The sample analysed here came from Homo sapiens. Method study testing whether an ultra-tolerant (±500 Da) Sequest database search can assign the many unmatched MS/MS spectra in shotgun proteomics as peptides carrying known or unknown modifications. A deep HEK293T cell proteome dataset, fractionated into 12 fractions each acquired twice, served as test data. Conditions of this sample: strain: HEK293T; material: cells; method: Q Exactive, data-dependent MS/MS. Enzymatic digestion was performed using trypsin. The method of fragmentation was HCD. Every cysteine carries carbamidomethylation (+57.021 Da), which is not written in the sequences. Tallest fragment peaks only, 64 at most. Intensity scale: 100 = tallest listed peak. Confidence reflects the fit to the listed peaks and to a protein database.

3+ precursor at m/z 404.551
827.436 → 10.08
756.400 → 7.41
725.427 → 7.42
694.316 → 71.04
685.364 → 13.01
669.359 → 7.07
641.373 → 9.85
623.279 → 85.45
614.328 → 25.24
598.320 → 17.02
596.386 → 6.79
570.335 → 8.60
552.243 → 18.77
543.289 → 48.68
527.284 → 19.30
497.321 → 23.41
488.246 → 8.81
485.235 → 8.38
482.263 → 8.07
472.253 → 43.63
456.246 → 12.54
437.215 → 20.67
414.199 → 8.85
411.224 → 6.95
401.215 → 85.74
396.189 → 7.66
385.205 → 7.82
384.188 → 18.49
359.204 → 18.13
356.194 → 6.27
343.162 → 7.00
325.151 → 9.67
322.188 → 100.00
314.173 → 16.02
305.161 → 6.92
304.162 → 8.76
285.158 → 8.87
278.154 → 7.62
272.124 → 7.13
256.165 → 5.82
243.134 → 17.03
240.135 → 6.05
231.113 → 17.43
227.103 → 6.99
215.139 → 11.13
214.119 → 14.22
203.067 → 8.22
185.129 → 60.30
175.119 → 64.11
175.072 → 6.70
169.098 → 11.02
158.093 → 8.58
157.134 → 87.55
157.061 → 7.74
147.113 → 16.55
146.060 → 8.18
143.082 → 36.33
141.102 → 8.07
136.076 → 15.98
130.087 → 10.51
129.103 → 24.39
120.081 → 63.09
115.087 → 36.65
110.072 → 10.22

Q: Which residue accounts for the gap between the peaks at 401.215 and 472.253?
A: Between the peaks lies a gap of 71.038, matching alanine (A), for which the residue mass is 71.037.

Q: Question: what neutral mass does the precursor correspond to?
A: 1210.631 Da, calculated as (m/z − 1.00728) × 3.

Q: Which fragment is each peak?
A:
y1 +R	175.12
y2 +E	304.16
y3 +P	401.22
y4 +A	472.25
y5 +A	543.29
y6 +A	614.33
y7 +A	685.36
y8 +A	756.40
y9 +A	827.44
b2 +AA	143.08
b3 +L	256.17
b4 +E	385.21
b5 +A	456.25
b6 +A	527.28
b7 +A	598.32
b8 +A	669.36
y1-NH3	158.09
y3-NH3	384.19
a2	115.09
internal AAA	214.12
internal AAP	240.14
internal EAA	272.12
internal AAAA	285.16
internal ALE	314.17
internal EAAA	343.16

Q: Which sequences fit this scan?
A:
1) AALEAAAAAAPER 0.99